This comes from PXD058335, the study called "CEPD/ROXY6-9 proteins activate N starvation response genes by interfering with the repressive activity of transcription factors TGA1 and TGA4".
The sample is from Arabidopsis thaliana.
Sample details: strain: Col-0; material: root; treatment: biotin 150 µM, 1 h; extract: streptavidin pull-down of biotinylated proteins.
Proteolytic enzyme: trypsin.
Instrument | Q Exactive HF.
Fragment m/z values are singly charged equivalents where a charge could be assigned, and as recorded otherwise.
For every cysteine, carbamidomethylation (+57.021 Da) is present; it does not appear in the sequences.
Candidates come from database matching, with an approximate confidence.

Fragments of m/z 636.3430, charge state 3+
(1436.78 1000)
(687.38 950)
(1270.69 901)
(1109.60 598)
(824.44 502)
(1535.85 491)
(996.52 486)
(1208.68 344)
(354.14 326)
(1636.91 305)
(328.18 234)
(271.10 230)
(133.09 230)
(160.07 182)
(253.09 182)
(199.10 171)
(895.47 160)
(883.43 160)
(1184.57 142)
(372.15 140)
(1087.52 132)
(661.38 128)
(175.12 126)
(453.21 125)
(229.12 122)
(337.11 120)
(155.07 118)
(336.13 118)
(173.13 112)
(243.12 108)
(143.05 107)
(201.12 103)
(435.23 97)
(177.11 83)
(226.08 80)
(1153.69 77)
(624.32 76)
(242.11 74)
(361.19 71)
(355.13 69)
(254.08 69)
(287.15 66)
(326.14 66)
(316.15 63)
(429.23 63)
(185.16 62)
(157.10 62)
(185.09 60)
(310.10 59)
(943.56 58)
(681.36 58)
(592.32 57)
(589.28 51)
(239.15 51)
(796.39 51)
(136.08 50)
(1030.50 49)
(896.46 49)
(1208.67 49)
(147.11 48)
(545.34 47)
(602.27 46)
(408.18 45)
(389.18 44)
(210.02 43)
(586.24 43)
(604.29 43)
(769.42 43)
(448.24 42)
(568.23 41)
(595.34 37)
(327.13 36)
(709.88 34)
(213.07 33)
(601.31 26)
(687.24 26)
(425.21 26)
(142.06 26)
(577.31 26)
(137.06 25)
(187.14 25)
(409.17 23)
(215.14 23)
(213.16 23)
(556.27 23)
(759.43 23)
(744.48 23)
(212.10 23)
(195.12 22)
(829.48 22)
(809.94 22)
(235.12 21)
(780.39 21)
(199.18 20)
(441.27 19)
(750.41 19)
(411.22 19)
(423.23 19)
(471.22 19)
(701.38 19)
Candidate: (fo)-NQTVDLVLTAHPTQSVR
Assignment confidence: 85%
Elemental formula: C81H135N25O28
Explained intensity: 61%
What each peak is: 1436.78 is y13+, 687.38 is y6+, 1109.60 is y10+, 824.44 is y7+, 1535.85 is y14+, 996.52 is y9+, 1208.68 is y11+, 354.14 is b3-H2O+, 1636.91 is y15+, 328.18 is internal-VDL, 271.10 is b2+, 253.09 is b2-H2O+, 895.47 is y8+, 372.15 is b3+, 661.38 is y12++, 175.12 is y1+, 453.21 is b4-H2O+, 229.12 is internal-DL, 173.13 is internal-TV-CO, 143.05 is b1+, 201.12 is internal-TV, 254.08 is b2-NH3+, 316.15 is internal-TVD, 429.23 is internal-TVDL, 185.16 is internal-LV-CO, 586.24 is b5+, 448.24 is y8++, 709.88 is y13-H2O++, 187.14 is internal-LT-CO, 215.14 is internal-LT, 213.16 is internal-LV, 759.43 is y14-H2O++, 809.94 is y15-H2O++, 235.12 is internal-HP, 780.39 is b7-H2O+, 441.27 is internal-DLVL, 423.23 is internal-LTAH, 471.22 is b4+